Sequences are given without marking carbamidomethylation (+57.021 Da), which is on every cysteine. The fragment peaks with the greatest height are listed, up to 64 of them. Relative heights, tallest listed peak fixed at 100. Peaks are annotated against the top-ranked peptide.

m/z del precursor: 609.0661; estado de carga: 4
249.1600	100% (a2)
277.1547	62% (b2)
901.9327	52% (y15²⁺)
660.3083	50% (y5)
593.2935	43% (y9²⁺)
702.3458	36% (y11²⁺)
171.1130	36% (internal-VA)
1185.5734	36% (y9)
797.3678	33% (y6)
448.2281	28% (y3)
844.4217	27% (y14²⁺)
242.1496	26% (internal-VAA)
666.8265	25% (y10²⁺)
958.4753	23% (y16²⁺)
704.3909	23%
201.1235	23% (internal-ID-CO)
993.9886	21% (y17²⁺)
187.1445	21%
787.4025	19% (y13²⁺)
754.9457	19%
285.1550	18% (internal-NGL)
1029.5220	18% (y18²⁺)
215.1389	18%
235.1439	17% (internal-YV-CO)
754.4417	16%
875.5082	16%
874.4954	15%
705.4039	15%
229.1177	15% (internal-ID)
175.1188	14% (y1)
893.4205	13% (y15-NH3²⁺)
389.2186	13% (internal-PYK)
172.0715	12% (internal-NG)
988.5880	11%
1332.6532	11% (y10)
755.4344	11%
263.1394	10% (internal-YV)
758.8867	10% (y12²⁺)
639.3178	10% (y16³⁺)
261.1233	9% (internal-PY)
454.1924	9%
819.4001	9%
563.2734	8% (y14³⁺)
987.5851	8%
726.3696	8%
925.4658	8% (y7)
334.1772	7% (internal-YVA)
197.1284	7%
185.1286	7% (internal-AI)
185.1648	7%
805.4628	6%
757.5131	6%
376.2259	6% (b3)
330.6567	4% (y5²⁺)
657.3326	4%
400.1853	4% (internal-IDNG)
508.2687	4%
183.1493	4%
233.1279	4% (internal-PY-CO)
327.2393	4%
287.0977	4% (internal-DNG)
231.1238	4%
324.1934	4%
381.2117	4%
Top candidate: IYVAAIDNGLAFPYKHPDSWR
Confidence: 0.99
Formula: C115H165N29O30
Theoretical neutral mass: 2432.2277 Da
Precursor error: +3.1 ppm
Explained intensity: 77%
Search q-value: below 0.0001
Taxon: Nematostella vectensis
Order taken from the database: I1-Y2, P13-Y14, P17-D18, S19-W20

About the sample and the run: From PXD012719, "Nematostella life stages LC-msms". Biological source: Nematostella vectensis. For digestion, trypsin was used. Instrument used: Q Exactive. Fragmentation used: HCD.